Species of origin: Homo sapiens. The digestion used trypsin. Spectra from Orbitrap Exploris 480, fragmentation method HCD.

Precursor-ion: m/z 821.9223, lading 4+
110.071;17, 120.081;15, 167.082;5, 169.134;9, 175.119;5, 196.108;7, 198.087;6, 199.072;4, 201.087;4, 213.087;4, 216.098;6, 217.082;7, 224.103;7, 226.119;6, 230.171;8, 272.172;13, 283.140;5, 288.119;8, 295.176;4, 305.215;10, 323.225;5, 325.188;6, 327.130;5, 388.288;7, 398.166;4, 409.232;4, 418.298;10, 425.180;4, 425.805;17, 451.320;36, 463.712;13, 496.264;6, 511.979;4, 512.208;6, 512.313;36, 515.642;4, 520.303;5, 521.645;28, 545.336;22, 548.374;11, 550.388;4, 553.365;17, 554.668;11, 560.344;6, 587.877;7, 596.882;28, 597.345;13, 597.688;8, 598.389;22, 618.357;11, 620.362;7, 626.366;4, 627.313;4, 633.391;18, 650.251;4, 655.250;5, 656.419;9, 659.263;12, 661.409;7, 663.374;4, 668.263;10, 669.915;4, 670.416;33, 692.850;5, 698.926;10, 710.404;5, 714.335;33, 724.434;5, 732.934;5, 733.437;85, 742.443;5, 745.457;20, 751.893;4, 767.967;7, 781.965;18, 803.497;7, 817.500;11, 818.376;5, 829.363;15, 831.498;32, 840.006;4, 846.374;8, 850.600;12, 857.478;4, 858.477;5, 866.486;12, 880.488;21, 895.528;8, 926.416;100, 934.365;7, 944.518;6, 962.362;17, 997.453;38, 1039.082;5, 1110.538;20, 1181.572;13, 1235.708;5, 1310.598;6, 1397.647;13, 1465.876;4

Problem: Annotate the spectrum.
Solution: 926.416 [y8], 733.437 [b9-H3PO4(2+)], 997.453 [y9], 670.416 [b7(2+)], 714.335 [y6], 831.498 [b11-H3PO4(2+)], 596.882 [b6(2+)], 880.488 [b11(2+)], 1110.538 [y10], 781.965 [b10-H3PO4(2+)], 425.805 [b2(2+)], 110.071 [H immonium], 553.365 [b5(2+)], 120.081 [F immonium], 829.363 [y7], 463.712 [y8(2+)], 1181.572 [y11], 272.172 [y2], 1397.647 [y13], 850.600 [b2], 698.926 [b8(2+)], 418.298 [b1], 305.215 [whole tag], 288.119 [int. SEA], 895.528 [b12-H3PO4(2+)], 217.082 [int. SE], 661.409 [b7-H2O(2+)], 587.877 [b6-H2O(2+)], 496.264 [y4], 198.087 [int. QS-H2O], 325.188 [int. PVQ], 944.518 [b12(2+)], 216.098 [int. QS], 175.119 [y1], 655.250 [int. PDSMSH], 1039.082 [b15-H3PO4(2+)], 213.087 [int. PD], 201.087 [int. EA], 199.072 [int. SE-H2O], 409.232 [y3], 1465.876 [b9-H3PO4]

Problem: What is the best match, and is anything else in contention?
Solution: (tmtpro)-LK(tmtpro)PSASFGS(ph)PVQSEALAPDSMSHPR
Certainty: strong, 95%